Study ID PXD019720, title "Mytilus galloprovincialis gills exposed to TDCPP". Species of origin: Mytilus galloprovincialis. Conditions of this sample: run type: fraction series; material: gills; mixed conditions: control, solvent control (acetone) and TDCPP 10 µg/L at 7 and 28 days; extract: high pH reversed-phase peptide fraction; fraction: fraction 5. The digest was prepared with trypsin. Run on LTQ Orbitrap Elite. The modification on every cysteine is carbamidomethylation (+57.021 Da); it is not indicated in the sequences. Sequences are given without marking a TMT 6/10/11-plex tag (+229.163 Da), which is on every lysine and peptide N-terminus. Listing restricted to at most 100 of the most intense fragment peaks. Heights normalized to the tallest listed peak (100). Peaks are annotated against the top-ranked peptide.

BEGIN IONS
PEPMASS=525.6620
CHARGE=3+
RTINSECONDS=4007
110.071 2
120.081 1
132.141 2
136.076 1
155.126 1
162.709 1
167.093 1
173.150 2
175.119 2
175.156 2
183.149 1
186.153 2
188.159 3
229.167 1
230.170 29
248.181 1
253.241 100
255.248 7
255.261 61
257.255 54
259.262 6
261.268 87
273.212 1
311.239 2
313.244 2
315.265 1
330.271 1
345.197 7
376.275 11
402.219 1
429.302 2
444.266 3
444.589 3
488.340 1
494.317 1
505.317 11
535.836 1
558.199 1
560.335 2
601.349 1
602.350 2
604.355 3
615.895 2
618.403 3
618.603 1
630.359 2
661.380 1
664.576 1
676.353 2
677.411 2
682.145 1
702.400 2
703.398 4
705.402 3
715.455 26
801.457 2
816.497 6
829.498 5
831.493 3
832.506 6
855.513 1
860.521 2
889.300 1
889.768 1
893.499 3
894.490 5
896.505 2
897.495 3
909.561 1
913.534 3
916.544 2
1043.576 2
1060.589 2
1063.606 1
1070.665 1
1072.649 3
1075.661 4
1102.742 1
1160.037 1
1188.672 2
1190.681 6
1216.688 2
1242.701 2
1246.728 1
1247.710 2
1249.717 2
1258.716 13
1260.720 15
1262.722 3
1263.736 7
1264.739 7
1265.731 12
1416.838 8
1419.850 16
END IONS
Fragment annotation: y1 (376.275), y2 (505.317), y3 (618.403), y4 (715.455), y5 (816.497), y7++ (615.895), b1 (345.197), b2 (402.219), b4 (860.521), b6 (1070.665), b6++ (535.836), tag ion (230.170)
Interpretation: DGKTPIEK [0.90]
PTMs: only the fixed ones
Elemental formula: C62[13C]12H126N13[15N]3O20
Mass error: -0.4 ppm
Share of listed intensity explained: 16%
Bonds covered: 7 of 7
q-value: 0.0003
Observed mass: 1573.964 Da
Order not shown by the fragments: none